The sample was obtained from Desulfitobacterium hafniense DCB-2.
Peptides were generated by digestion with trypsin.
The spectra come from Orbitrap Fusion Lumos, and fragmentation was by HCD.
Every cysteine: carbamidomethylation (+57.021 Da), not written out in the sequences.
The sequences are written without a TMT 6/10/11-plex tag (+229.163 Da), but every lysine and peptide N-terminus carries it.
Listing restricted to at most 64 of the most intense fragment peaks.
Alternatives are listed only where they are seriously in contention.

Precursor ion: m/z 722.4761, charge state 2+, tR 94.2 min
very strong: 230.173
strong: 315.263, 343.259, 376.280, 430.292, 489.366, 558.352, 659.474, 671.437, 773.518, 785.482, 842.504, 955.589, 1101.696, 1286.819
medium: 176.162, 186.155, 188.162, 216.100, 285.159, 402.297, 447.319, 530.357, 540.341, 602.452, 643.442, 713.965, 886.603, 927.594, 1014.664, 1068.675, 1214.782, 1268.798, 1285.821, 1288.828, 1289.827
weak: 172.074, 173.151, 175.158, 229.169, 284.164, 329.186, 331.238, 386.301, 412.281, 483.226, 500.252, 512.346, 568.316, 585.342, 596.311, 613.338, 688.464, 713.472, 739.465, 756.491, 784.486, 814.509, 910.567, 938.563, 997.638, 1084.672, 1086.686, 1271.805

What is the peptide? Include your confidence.
ISQLNGIIK
Confidence: 99%

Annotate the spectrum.
376.28 y1, 489.37 y2, 602.45 y3, 659.47 y4, 773.52 y5, 886.60 y6, 1014.66 y7, 1101.70 y8, 343.26 b1, 430.29 b2, 558.35 b3, 671.44 b4, 785.48 b5, 842.50 b6, 955.59 b7, 1068.68 b8, 756.49 y5-17, 997.64 y7-17, 1084.67 y8-17, 412.28 b2-18, 540.34 b3-18, 938.56 b7-17, 315.26 a1, 402.30 a2, 530.36 a3, 643.44 a4, 814.51 a6, 927.59 a7, 713.47 prec-18^2, 713.97 prec-17^2, 172.07 internal-NG, 216.10 internal-SQ, 285.16 internal-LNG, 329.19 internal-SQL, 230.17 tag ion

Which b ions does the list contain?
b1, b2, b3, b4, b5, b6, b7 and b8.

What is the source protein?
Methyl-accepting chemotaxis sensory transducer (Dhaf_4393, B8FVJ6), residues 51 to 59.

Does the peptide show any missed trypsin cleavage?
Missed cleavages: none.